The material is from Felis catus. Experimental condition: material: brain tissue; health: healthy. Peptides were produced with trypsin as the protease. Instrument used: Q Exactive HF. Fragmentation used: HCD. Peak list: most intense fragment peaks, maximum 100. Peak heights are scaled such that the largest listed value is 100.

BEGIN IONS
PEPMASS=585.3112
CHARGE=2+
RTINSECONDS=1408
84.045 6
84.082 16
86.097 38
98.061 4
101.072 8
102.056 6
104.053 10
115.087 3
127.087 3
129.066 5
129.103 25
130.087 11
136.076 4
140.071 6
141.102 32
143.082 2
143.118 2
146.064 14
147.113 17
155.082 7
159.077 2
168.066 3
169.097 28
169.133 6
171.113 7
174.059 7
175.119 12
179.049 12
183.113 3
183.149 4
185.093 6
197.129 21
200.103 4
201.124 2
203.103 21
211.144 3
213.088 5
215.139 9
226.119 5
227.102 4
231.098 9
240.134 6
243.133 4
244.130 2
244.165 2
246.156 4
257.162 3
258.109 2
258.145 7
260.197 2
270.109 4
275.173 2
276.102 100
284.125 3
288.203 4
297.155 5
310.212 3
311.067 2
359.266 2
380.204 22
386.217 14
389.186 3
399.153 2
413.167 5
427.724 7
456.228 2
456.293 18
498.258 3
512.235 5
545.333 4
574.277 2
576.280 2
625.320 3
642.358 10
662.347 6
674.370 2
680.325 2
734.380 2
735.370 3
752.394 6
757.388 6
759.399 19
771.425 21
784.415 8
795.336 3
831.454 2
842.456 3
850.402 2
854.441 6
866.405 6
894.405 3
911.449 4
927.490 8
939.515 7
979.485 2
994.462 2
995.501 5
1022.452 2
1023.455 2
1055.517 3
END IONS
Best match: TEPAPEGEVLK
Match confidence: 99%
Alternative assignments: -
Elemental formula: C51H84N12O19; Calculated monoisotopic mass: 1168.5976 Da; Explained intensity: 26%; Bonds covered: 8 of 10; Protein: FERM domain-containing protein (EPB41L3, A0ABI7W948); Location: 1076-1086; Protein's organism: Felis catus; Order not shown by the fragments: T1-E2, G7-E8
Labelled peaks:
147.113  y1
260.197  y2
359.266  y3
545.333  y5
674.370  y6
771.425  y7
386.217  y7^2
842.456  y8
939.515  y9
231.098  b2
129.103  y1-18
130.087  y1-17
213.088  b2-18
203.103  a2
84.045  E-18 immonium
84.082  K-17 immonium
86.097  L/I immonium
102.056  E immonium
Probably mixed in: LGSGPDGEPAIR, charge 2, m/z 584.80; its peaks: b2 171.113, y1 175.119, b3 258.145, y2 288.203, y4 456.293, y6 642.358, y7 757.388, y8 854.441, y11 1055.517